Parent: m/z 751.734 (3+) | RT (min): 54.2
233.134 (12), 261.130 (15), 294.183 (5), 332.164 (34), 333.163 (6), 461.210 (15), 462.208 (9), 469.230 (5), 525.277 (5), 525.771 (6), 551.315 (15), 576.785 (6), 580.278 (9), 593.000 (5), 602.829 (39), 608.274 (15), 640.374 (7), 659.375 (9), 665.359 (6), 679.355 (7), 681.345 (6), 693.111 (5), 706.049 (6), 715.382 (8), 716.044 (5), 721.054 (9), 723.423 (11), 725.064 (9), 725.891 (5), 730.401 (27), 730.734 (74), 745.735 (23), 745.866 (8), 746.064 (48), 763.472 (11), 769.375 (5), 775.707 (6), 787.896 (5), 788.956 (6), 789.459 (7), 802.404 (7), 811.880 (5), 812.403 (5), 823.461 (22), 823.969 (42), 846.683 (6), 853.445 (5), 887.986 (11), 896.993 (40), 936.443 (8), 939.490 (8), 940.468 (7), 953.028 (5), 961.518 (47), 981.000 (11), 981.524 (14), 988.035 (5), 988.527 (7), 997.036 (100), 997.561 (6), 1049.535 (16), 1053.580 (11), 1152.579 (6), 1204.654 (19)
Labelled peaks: 294.183 y2, 551.315 y4, 763.472 y6, 1204.654 y10, 602.829 y10 2+, 659.375 y11 2+, 723.423 y12 2+, 823.461 y14 2+, 896.993 y15 2+, 961.518 y16 2+, 997.036 y17 2+, 1053.580 y18 2+, 261.130 b2, 332.164 b3, 461.210 b4, 608.274 b5, 936.443 b8, 1049.535 b9, 525.277 b9 2+, 681.345 b12 2+, 745.866 b13 2+, 802.404 b14 2+, 887.986 y15-H2O 2+, 988.035 y17-H2O 2+, 988.527 y17-NH3 2+, 233.134 a2, 580.278 a5, 730.401 precursor-CH4SO 3+, 745.735 precursor-H2O 3+, 746.064 precursor-NH3 3+, 823.969 y14 2+ isotope
Potential peptides: {"M(ox)IAEFAEKLPNTELVKEFK": 0.99}
Modifications: oxidation on M1
Molecular formula: C103H165N23O31S
Share of listed intensity explained: 69%
Bond coverage: 13 of 18
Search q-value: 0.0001
Observed mass: 2252.180 Da
Residues whose order the peaks leave open: A6-E7, P10-T12, K16-E17, F18-K19

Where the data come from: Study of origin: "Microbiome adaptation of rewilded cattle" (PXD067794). Organism: Bos taurus. The study examines the gut microbiome of a herd of rewilded cattle foraging on forest plants, grasses and seaweeds, using metagenomics, metaproteomics and plant DNA sequencing. Faecal samples from one collection period were analysed by metaproteomics to see which forages are digested and how microbial functions look. Experimental condition: material: feces; setting: rewilded free-ranging herd, forest and coastal foraging; extract: microbial cell protein, in-gel tryptic digest. The proteins underwent trypsin digestion. The peptides were measured on timsTOF Pro.